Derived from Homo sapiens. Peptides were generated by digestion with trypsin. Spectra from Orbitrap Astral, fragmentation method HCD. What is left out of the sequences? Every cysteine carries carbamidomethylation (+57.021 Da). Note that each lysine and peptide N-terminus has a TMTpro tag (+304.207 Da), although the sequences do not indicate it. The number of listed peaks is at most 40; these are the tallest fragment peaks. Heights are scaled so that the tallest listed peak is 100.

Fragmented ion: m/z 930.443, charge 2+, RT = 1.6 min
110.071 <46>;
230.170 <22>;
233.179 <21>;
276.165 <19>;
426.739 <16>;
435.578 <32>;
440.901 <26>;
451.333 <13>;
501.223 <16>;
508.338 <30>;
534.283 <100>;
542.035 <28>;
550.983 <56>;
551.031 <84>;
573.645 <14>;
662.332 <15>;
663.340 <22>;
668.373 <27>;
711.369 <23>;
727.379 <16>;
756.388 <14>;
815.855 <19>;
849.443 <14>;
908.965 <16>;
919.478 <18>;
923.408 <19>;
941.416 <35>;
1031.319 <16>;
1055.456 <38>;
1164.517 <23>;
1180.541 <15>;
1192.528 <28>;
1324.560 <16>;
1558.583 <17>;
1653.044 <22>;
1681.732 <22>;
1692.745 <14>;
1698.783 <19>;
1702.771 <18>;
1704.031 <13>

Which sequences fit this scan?
GGDEYDNHCGK, secure

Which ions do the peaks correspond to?
Imm-H	110.071
y2	508.338
b3	534.283
b4	663.340
y3	668.373
y5	919.478
b6-H2O	923.408
b6	941.416
b7	1055.456
a8	1164.517
y7-NH3	1180.541
b8	1192.528